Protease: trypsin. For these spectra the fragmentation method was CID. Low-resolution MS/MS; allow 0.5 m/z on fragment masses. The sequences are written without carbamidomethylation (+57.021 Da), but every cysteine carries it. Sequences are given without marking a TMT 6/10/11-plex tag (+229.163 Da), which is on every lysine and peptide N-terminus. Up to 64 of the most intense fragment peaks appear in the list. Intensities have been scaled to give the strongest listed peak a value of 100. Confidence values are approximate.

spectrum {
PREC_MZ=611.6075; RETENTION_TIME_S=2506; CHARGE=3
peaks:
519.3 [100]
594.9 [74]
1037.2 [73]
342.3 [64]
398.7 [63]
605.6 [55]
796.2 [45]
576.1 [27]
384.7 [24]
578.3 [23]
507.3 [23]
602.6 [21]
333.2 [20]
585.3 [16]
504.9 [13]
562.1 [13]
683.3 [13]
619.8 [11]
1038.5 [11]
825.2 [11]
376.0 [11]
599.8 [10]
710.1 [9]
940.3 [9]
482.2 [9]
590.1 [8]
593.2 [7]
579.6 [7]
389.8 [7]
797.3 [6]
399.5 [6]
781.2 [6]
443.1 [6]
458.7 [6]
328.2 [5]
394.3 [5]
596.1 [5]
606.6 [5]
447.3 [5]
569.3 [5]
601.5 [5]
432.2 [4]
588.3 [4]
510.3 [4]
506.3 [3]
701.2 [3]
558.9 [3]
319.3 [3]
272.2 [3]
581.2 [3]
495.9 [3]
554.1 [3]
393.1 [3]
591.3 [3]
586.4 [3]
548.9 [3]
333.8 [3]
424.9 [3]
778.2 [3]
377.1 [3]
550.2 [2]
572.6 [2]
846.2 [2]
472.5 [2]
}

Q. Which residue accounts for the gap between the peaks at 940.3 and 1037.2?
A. Measured gap 96.9 versus residue mass 97.1: a match to proline (P).

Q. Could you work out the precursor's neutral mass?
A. That works out to 1831.801 Da: (m/z − 1.00728) × 3.

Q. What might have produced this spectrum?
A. DHSNLPDDDYCPR (99%)

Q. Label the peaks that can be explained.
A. y2 at 272.2; b4++ at 342.3; b5++ at 398.7; y3 at 432.2; b6++ at 447.3; b2 at 482.2; b7++ at 504.9; y8++ at 519.3; b8++ at 562.1; b3 at 569.3; y9++ at 576.1; y4 at 594.9; precursor-H2O+++ at 605.6; b9++ at 619.8; b4 at 683.3; b10++ at 701.2; y5 at 710.1; b5-H2O at 778.2; b11++ at 781.2; b5 at 796.2; b5 iso1 at 797.3; y6 at 825.2; y7 at 940.3; y8 at 1037.2

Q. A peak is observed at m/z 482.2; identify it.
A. It is b2 at m/z 482.2: the first 2 residues (DH), charge 1+.

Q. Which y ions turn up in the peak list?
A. y2, y3, y4, y5, y6, y7, y8 and y9.